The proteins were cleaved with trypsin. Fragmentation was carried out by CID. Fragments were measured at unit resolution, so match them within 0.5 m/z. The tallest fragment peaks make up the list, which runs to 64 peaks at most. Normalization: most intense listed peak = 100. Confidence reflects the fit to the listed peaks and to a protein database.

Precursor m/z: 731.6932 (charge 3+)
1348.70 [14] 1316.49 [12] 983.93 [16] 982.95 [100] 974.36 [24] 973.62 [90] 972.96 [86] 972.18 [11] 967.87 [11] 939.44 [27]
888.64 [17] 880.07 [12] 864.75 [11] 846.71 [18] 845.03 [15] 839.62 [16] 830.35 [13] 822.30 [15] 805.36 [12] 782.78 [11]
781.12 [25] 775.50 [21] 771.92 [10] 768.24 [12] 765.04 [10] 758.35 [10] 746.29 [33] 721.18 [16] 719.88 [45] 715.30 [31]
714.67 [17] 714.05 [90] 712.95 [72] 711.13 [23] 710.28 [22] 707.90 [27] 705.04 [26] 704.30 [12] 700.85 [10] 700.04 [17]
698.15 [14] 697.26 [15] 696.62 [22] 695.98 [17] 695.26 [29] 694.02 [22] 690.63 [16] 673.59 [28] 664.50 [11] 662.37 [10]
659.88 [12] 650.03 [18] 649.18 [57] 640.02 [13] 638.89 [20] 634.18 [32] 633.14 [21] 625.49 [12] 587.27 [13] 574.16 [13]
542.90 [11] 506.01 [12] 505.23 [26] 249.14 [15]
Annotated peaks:
y4: 505.23
y5: 633.14
y6: 746.29
y12^2: 695.26
y13^2: 768.24
y15^2: 846.71
y17^2: 939.44
y18^2: 982.95
b8: 805.36
b13: 1348.70
b15^2: 781.12
b16^2: 845.03
b17^2: 888.64
b14-H2O^2: 715.30
b15-H2O^2: 771.92
y10^2 or b11^2: 574.16
Putative IDs:
1. DLSGEGVFEIVSDVLQSQDR | 0.99
Modifications: none; Molecular formula: C93H149N25O36; Calculated monoisotopic mass: 2192.0597 Da; Error: -0.9 ppm; Bond coverage: 10 of 19; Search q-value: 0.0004